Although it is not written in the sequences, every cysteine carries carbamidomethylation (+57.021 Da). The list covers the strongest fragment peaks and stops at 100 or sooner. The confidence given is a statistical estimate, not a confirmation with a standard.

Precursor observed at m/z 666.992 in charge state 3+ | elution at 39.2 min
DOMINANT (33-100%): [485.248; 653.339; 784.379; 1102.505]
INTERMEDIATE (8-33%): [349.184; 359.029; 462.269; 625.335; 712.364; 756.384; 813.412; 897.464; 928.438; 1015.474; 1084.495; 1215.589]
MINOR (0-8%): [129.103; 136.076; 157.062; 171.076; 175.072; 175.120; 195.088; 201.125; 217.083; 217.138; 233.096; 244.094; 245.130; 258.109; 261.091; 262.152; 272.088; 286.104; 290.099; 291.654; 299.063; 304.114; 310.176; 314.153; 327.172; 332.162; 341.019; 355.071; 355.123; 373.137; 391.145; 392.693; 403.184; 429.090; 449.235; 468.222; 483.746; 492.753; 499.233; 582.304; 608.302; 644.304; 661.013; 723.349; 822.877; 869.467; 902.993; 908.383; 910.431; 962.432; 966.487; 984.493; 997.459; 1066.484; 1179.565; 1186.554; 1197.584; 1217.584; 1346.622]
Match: RGVGDPAMISSDTSYLSSR [99%]
Modifications: none; Calculated monoisotopic mass: 1997.9477 Da; Backbone bonds with an ion: 14 of 18; Protein match: 1-aminocyclopropane-1-carboxylate synthase-like protein 1 (ACCS, Q96QU6); Position in protein: 48-66; Taxon: Homo sapiens; Observed mass: 1997.954 Da
Peak annotations: imm Y at 136.076, SS-H2O internal at 157.062, SS internal at 175.072, y1 at 175.120, IS internal at 201.125, DT internal at 217.083, y2 at 262.152, SSD-H2O internal at 272.088, SDT-H2O internal at 286.104, SSD internal at 290.099, b6^2+ at 291.654, SDT internal at 304.114, MIS-H2O internal at 314.153, b7^2+ at 327.172, MIS internal at 332.162, y3 at 349.184, SSDT internal at 391.145, b8^2+ at 392.693, ISSD internal at 403.184, b9^2+ at 449.235, y4 at 462.269, b5-NH3 at 468.222, b10-H2O^2+ at 483.746, b5 at 485.248, b10^2+ at 492.753, y9-H2O^2+ at 499.233, b6 at 582.304, y11^2+ at 608.302, y5 at 625.335, b13^2+ at 644.304, b7 at 653.339, y6 at 712.364, a8 at 756.384, b8 at 784.379, y7 at 813.412, a9 at 869.467, b9 at 897.464, y8-H2O at 910.431, y8 at 928.438, b10-H2O at 966.487, b10 at 984.493, y9-H2O at 997.459, y9 at 1015.474, y10-H2O at 1084.495, y10 at 1102.505, b12 at 1186.554, y11-H2O at 1197.584, y11 at 1215.589, y12 at 1346.622

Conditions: Taxon: Homo sapiens. The experiment used HCD for fragmentation.